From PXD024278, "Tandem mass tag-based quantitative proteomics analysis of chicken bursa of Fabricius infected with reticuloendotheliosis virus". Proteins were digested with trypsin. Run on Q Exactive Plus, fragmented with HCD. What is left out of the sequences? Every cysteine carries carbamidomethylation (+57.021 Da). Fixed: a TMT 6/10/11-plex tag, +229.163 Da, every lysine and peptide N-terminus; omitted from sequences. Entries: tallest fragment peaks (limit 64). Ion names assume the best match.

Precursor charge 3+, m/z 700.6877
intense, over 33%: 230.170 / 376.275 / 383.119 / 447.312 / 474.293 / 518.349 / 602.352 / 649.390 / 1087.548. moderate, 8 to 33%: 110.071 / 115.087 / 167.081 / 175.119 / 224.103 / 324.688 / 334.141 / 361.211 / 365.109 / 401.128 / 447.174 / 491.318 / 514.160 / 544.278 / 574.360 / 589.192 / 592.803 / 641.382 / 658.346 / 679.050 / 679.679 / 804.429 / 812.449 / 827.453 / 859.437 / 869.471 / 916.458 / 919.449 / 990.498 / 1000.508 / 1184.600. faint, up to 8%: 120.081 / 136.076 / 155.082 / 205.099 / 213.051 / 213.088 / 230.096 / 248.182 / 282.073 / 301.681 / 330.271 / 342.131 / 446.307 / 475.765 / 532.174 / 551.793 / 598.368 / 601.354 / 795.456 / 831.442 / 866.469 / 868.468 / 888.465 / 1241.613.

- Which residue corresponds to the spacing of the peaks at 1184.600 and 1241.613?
  The peaks are 57.013 apart, matching glycine (G) with residue mass 57.021.

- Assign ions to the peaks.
  b3 at 602.352, whole tag at 230.170, b2 at 474.293, y8 at 1087.548, y9 2+ at 592.803, b6 at 916.458, b1 at 361.211, y5 at 804.429, b5 at 859.437, y4 at 447.174, y9 at 1184.600, y6 at 919.449, internal PADK at 641.382, a3 at 574.360, y8 2+ at 544.278, b11 2+ at 827.453, y7 at 990.498, a5 at 831.442, y10 at 1241.613, a6 at 888.465, internal PDE at 342.131

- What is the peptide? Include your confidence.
  MLQPCGPPADKPDES (near certain)

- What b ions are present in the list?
  b1, b2, b3, b5, b6 and b11.